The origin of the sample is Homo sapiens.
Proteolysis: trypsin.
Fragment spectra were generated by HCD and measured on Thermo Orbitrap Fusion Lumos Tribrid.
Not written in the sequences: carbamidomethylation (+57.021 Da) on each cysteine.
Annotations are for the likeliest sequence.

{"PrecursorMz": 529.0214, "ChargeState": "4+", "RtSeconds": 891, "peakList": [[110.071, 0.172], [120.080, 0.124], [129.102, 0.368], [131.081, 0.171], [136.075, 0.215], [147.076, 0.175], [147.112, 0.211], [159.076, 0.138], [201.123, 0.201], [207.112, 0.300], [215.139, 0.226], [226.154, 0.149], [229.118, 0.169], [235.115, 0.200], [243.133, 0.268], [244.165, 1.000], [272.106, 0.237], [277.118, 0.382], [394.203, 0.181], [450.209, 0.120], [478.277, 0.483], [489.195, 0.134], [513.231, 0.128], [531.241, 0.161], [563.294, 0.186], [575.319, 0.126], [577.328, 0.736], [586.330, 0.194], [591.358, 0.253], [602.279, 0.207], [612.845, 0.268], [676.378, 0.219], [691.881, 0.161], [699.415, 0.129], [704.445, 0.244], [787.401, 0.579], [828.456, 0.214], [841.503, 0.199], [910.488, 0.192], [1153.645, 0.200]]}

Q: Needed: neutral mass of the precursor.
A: It is 2112.056 Da, since (m/z − 1.00728) × 4 gives that value.

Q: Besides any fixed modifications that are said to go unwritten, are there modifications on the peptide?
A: Nope.

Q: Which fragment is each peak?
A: 147.11 y1; 244.17 y2; 478.28 y4; 591.36 y5; 704.45 y6; 841.50 y7; 1153.65 y10; 577.33 y10²⁺; 612.85 y11²⁺; 691.88 y13²⁺; 243.13 b2; 531.24 b5; 602.28 b6; 129.10 y1-H2O; 226.15 y2-H2O; 513.23 b5-H2O; 215.14 a2; 131.08 SA-CO internal; 159.08 SA internal; 450.21 PSQH internal; 563.29 PSQHL internal; 676.38 PSQHLL internal; 110.07 imm. H

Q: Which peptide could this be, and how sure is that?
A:
* IESSNAESAAPSQHLLPHPK 99%

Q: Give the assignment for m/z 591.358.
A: The peak at m/z 591.358 is y5: the last 5 residues (LPHPK), charge 1+.